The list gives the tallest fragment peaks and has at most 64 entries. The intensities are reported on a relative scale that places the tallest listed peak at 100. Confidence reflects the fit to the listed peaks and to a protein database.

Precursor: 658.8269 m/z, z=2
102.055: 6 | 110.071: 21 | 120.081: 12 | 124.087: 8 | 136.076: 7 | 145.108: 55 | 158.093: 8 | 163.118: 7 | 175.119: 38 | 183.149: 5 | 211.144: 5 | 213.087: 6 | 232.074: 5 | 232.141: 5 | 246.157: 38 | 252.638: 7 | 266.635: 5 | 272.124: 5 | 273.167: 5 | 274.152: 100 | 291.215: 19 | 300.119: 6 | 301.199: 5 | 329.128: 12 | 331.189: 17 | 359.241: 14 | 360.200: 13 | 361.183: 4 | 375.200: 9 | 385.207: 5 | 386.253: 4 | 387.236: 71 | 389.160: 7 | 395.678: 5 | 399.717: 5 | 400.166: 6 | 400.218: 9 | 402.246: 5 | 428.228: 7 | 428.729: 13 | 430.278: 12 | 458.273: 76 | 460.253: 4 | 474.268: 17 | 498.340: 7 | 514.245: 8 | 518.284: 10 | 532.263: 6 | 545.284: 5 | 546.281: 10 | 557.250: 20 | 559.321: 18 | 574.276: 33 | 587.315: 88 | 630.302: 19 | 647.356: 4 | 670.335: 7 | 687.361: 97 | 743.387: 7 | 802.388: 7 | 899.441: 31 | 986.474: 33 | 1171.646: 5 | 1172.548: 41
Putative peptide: [+144.1021]-WSPDIPAC[+57.0215]AR
Estimated confidence: 0.99
Chemical formula: C55[13C]3H89N16[15N]O16S
Theoretical neutral mass: 1315.6465 Da
Intensity explained: 38%
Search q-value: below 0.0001
Precursor neutral mass: 1315.639 Da
Assigned peaks: tag ion at 145.108 | y1-NH3 at 158.093 | y1 at 175.119 | y2 at 246.157 | int(SPD) at 300.119 | int(PAC[+57.0215]) at 329.128 | b1 at 331.189 | y3-NH3 at 389.160 | int(PAC[+57.0215]A) at 400.166 | y5-NH3 at 557.250 | y5 at 574.276 | b4 at 630.302 | y6-NH3 at 670.335 | y6 at 687.361 | b5 at 743.387 | y7 at 802.388 | y8 at 899.441 | y9 at 986.474

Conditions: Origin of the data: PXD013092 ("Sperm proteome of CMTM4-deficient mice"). Species: Mus musculus. Conditions of this sample: material: sperm; itraq mix: Cmtm4 knockout and wild type. enzyme=trypsin. Instrument | Q Exactive.